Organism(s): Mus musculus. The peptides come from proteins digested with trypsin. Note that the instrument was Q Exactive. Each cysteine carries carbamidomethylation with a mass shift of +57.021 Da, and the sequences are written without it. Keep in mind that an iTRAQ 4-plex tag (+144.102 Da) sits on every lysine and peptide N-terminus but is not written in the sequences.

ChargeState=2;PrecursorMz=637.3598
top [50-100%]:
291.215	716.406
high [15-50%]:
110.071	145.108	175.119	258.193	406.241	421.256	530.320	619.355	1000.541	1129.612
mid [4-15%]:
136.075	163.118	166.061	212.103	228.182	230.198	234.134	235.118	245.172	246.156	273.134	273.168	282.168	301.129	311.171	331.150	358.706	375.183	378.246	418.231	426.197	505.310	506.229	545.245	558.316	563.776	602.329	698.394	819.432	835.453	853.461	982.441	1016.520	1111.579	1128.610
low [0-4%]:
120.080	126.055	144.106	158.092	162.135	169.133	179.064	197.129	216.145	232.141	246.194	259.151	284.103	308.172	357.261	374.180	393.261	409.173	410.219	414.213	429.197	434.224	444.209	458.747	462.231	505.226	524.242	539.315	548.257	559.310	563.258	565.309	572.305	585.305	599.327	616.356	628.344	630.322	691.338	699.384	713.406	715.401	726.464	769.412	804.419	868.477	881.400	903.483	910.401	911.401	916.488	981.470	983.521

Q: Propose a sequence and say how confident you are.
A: IYHPNVDK
Estimated confidence: 99%

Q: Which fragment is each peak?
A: 110.07 is immonium H, 136.08 is immonium Y, 145.11 is tag ion, 212.10 is internal-PN, 230.20 is a1, 235.12 is internal-HP, 258.19 is b1, 273.13 is internal-YH-CO, 291.22 is y1, 301.13 is internal-YH, 311.17 is internal-PNV, 358.71 is y5++, 393.26 is a2, 406.24 is y2, 418.23 is y6-H2O++, 421.26 is b2, 426.20 is internal-PNVD, 505.31 is y3, 530.32 is a3, 558.32 is b3, 602.33 is y4-NH3, 619.36 is y4, 698.39 is y5-H2O, 699.38 is y5-NH3, 716.41 is y5, 769.41 is b5, 835.45 is y6-H2O, 853.46 is y6, 868.48 is b6, 1016.52 is y7

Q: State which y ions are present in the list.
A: y1, y2, y3, y4, y5, y6 and y7.